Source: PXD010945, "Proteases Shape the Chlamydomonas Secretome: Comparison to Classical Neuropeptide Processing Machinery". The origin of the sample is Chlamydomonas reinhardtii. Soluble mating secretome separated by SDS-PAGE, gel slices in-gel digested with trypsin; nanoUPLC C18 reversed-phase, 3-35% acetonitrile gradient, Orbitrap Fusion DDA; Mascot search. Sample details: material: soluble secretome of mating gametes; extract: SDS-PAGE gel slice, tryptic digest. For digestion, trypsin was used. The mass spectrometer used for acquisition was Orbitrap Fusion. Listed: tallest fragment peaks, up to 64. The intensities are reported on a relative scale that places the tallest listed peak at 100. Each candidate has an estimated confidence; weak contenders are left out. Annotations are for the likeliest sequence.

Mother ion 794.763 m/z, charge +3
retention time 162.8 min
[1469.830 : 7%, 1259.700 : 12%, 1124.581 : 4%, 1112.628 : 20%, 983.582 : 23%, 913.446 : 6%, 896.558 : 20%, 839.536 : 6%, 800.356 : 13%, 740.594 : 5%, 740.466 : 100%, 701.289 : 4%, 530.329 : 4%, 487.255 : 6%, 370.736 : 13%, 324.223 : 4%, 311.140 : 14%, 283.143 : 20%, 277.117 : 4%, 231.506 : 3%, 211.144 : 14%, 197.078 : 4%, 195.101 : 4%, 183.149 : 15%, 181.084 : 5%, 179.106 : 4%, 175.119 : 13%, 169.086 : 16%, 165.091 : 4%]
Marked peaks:
| m/z | ion |
|---|---|
| 175.119 | y1 |
| 530.329 | y4 |
| 740.466 | y6 |
| 370.736 | y6^2+ |
| 839.536 | y7 |
| 896.558 | y8 |
| 983.582 | y9 |
| 1112.628 | y10 |
| 1259.700 | y11 |
| 1469.830 | y13 |
| 311.140 | b2 |
| 701.289 | b6 |
| 800.356 | b7 |
| 913.446 | b8 |
| 283.143 | a2 |
| 183.149 | int. LP-28 |
| 211.144 | int. LP |
| 277.117 | int. FE |
| 487.255 | int. PLFE |
What it could be:
* FYFGDAVLPLFESGVPLLLER (prob. 99%)
Modifications: none | Theoretical neutral mass: 2381.2671 Da | Share of listed intensity explained: 85% | Backbone bonds with an ion: 12 of 20 | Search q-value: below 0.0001 | Source protein: ribose-phosphate diphosphokinase (CHLRE_09g394550v5, A0A2K3DD97) | Neutral mass: 2381.267 Da | Order not fixed by the main ion series: F1-Y2, F3-A6, P9-L10, P16-L17, L18-E20